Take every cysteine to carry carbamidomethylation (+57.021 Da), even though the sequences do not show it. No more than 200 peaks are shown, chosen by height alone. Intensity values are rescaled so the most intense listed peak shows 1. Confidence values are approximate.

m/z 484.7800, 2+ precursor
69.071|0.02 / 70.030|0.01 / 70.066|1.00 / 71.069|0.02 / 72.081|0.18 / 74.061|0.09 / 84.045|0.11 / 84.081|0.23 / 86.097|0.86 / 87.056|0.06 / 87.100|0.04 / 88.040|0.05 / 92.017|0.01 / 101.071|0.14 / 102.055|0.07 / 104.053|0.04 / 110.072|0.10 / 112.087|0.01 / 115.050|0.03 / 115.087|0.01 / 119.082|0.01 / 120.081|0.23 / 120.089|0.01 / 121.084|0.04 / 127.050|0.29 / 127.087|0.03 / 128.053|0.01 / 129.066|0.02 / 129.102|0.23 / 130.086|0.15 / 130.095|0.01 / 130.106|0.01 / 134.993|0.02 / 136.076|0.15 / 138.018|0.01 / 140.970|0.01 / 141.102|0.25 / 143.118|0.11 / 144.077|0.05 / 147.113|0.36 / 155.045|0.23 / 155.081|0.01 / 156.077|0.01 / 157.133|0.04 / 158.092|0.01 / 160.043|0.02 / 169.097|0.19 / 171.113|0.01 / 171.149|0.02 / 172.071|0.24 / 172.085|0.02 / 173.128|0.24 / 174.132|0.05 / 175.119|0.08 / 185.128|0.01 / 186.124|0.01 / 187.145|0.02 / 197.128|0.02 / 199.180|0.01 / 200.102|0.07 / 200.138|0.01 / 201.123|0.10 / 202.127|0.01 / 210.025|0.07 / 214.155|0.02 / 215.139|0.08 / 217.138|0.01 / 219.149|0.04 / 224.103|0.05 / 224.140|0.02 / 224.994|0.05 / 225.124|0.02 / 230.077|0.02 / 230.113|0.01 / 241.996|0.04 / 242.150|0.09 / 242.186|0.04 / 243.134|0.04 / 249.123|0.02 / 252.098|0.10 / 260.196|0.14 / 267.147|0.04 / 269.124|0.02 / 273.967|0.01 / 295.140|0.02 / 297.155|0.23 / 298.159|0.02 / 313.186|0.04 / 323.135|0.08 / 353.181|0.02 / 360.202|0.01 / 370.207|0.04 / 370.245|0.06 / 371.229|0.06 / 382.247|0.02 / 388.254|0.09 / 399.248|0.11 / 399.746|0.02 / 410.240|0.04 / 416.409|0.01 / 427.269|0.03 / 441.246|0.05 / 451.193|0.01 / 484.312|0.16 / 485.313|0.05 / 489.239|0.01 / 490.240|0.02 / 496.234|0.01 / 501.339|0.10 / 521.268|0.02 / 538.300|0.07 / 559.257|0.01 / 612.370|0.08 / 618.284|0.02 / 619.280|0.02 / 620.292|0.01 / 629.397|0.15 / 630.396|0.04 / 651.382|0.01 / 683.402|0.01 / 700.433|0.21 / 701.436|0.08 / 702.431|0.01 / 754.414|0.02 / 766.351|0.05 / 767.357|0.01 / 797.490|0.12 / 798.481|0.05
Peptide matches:
  GNPAQIQLK: 99%
Modified residues: none
Precursor mass error: +0.4 ppm
Share of listed intensity explained: 65%
Cleavages seen: 7 of 8
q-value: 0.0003
Observed mass: 967.545 Da
Annotated peaks: 70.066 [Imm-P], 86.097 [Imm-L/I], 147.113 [y1], 141.102 [PA-CO internal], 172.071 [b2], 129.102 [y1-H2O], 297.155 [PAQ internal], 84.081 [Imm-K-NH3], 155.045 [b2-NH3], 700.433 [y6], 169.097 [PA internal], 629.397 [y5], 130.086 [y1-NH3], 101.071 [Imm-Q], 260.196 [y2], 797.490 [y7], 399.248 [y7++], 84.045 [Imm-Q-NH3], 252.098 [b3-NH3], 501.339 [y4], 242.150 [QI internal], 388.254 [y3], 701.436 [y6 13C], 612.370 [y5-NH3], 323.135 [b4-NH3], 200.102 [AQ internal], 538.300 [PAQIQ internal], 370.245 [y3-H2O], 87.056 [Imm-N], 371.229 [y3-NH3], 144.077 [a2], 441.246 [AQIQ internal], 410.240 [PAQI internal], 630.396 [y5 13C], 370.207 [QIQ internal], 87.100 [Imm-L/I 13C], 313.186 [AQI internal], 242.186 [y2-H2O], 269.124 [b3], 399.746 [y7++ 13C], 298.159 [PAQ internal 13C], 71.069 [Imm-P 13C], 214.155 [QI-CO internal], 651.382 [PAQIQL internal], 451.193 [b5-NH3], 683.402 [y6-NH3], 130.106 [y1-H2O 13C]

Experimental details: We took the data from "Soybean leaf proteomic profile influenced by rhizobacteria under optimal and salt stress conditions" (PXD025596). Sample organism: Glycine max. Conditions of this sample: material: leaf; setting: growth chamber, vermiculite; time: 28 days after planting. Digested with trypsin. MS instrument: Q Exactive HF.